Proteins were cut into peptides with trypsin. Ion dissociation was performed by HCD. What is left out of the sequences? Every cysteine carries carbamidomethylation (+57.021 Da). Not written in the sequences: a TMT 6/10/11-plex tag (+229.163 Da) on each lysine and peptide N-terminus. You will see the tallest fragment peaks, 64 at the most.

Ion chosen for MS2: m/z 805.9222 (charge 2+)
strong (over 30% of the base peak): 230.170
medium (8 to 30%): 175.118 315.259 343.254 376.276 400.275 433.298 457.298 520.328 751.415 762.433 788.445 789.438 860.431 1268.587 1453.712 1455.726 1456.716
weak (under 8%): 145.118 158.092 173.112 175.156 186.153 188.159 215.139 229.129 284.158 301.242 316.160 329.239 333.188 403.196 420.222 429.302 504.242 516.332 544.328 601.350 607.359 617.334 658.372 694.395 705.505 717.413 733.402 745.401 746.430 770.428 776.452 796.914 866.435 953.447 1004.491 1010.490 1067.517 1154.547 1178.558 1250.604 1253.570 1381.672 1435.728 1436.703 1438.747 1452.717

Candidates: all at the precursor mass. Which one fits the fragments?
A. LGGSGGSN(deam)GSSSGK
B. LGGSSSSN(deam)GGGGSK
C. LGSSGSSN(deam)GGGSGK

Best fit: A

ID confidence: 99%
Identified fragments: 230.170 -> tag ion, 751.415 -> y6+, 860.431 -> b8+, 315.259 -> a1+, 343.254 -> b1+, 433.298 -> y2+, 1268.587 -> y13+, 520.328 -> y3+, 400.275 -> b2+, 376.276 -> y1+, 457.298 -> b3+, 607.359 -> y4+, 544.328 -> b4+, 796.914 -> parent-H2O++, 1067.517 -> y10+, 658.372 -> b6+, 516.332 -> a4+, 694.395 -> y5+, 1010.490 -> y9+, 733.402 -> y6-H2O+, 717.413 -> a7+, 1154.547 -> y11+, 866.435 -> y7+, 1004.491 -> b10+, 745.401 -> b7+, 1178.558 -> b12+, 601.350 -> b5+, 429.302 -> a3+